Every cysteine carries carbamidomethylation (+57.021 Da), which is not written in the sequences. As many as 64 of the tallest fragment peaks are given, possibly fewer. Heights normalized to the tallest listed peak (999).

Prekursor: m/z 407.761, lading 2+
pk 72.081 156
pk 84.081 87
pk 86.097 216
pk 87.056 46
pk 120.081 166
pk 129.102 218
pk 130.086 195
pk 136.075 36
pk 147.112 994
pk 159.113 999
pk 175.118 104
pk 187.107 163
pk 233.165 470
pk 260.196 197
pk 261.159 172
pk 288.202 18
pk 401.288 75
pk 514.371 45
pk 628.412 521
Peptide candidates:
1. SVNLLLR [0.99]
Elemental formula: C36H67N11O10
Calculated monoisotopic mass: 813.5072 Da
Share of listed intensity explained: 48%
Bond coverage: 5 of 6
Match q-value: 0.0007
From protein: LysR family transcriptional regulator (PP_5337, Q88C46)
Observed mass: 813.507 Da
Order not shown by the fragments: S1-V2
Fragment annotation:
72.081  Imm-V
86.097  Imm-L/I
87.056  Imm-N
159.113  a2
175.118  y1
187.107  b2
288.202  y2
401.288  y3
514.371  y4
628.412  y5

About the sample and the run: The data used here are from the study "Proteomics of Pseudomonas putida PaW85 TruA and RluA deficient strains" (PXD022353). Organism: Pseudomonas putida KT2440. Experimental condition: strain: PaW85 (KT2440 isogenic); material: whole cells; genotype: rluA deletion; medium: M9 glucose + casamino acids; time: mid-log phase. The protease used was trypsin. Run on LTQ Orbitrap XL.